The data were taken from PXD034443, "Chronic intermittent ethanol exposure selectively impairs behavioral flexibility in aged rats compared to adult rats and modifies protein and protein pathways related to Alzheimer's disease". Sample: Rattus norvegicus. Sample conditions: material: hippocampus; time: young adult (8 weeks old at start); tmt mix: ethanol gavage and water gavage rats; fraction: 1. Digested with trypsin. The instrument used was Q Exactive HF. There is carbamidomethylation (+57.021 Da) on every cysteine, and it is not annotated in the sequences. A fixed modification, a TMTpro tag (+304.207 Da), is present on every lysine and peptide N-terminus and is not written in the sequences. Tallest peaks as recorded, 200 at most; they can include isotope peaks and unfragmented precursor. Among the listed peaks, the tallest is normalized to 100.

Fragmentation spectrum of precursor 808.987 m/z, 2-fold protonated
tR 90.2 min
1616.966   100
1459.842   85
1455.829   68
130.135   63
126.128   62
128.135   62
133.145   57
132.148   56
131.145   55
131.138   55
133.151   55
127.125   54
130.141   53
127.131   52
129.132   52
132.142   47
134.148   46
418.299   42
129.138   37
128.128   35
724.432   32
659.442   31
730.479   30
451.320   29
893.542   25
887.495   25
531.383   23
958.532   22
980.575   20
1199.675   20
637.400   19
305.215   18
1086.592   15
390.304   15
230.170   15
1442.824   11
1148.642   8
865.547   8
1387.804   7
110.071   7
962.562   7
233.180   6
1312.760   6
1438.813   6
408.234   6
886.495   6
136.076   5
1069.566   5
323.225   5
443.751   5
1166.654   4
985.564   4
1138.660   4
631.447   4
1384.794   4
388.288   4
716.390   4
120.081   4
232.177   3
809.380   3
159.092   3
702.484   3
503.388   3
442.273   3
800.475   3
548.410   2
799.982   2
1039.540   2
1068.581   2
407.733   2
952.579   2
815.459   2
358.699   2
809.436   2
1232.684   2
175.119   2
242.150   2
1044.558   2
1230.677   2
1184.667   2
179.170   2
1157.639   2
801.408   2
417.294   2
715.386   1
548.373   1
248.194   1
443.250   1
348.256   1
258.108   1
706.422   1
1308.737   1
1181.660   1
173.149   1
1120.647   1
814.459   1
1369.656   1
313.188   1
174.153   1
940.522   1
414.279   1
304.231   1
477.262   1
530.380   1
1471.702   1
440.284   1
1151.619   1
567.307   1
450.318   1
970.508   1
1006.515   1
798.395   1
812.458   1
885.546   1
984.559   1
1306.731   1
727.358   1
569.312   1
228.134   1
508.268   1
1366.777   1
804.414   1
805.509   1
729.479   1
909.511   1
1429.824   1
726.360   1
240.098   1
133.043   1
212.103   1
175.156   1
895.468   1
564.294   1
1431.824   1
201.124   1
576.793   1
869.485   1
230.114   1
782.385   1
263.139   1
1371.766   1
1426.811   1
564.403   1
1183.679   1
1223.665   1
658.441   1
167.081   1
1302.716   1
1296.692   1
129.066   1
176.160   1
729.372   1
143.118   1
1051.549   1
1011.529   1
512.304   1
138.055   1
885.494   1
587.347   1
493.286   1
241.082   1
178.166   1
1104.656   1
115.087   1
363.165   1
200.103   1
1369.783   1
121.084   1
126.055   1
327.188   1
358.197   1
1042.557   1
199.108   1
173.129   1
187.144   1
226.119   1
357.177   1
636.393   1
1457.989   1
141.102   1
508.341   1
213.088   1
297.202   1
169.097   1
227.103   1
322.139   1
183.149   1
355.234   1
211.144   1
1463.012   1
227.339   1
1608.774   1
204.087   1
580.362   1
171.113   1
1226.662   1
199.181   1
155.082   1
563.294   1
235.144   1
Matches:
1) LLQAYSWK (confidence 0.99)
Monoisotopic mass: 1615.9583 Da
Matched intensity: 79%
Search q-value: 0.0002
Organism: Rattus norvegicus
Observed mass: 1615.959 Da
Residues whose order the peaks leave open: none
Fragment annotation: 126.128: tag reporter | 127.125: tag reporter | 127.131: tag reporter | 128.128: tag reporter | 128.135: tag reporter | 129.132: tag reporter | 129.138: tag reporter | 130.135: tag reporter | 130.141: tag reporter | 131.138: tag reporter | 131.145: tag reporter | 132.142: tag reporter | 132.148: tag reporter | 133.145: tag reporter | 133.151: tag reporter | 134.148: tag reporter | 136.076: immonium Y | 159.092: immonium W | 200.103: internal-QA | 242.150: internal-LQ | 305.215: cleaved tag | 313.188: internal-LQA | 322.139: internal-AYS | 363.165: internal-QAY | 390.304: a1 | 418.299: b1 | 451.320: y1 | 503.388: a2 | 531.383: b2 | 631.447: a3 | 637.400: y2 | 659.442: b3 | 702.484: a4 | 706.422: y3-H2O | 724.432: y3 | 730.479: b4 | 799.982: p-H2O^2 | 865.547: a5 | 869.485: y4-H2O | 887.495: y4 | 893.542: b5 | 940.522: y5-H2O | 952.579: a6 | 958.532: y5 | 962.562: b6-H2O | 980.575: b6 | 1068.581: y6-H2O | 1069.566: y6-NH3 | 1086.592: y6 | 1138.660: a7 | 1148.642: b7-H2O | 1166.654: b7 | 1181.660: y7-H2O | 1199.675: y7 | 1616.966: p